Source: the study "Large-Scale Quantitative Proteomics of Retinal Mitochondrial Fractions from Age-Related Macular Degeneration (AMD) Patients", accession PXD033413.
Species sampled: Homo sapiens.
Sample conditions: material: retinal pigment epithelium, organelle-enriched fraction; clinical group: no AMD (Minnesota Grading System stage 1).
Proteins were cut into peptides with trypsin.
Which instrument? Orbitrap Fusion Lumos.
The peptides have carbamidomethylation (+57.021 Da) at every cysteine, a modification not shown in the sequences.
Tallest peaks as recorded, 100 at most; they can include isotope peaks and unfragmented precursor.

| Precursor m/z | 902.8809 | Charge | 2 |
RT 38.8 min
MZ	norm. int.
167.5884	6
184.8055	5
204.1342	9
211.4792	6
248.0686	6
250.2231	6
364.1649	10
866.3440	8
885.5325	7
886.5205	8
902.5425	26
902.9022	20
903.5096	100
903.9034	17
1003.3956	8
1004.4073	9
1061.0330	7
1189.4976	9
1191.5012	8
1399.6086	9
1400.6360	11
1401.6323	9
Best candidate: SCASPLWHCDQVCGK
Probability: 99%
Molecular formula: C74H113N23O24S3 | Calculated mass: 1803.7491 Da | Precursor mass error: -1.0 ppm | Bond coverage: 7 of 14 | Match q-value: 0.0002 | Source protein: NF-X1-type zinc finger protein NFXL1 (NFXL1, Q6ZNB6) | Protein's organism: Homo sapiens | Precursor neutral mass: 1803.747 Da | Order not fixed by the main ion series: S1-C2, A3-S4, P5-L6, C9-V12, G14-K15
Marked peaks: 204.1342 -> y2; 248.0686 -> b2; 364.1649 -> y3; 866.3440 -> y7; 1003.3956 -> y8; 1004.4073 -> y8 iso1; 1189.4976 -> y9; 1399.6086 -> y11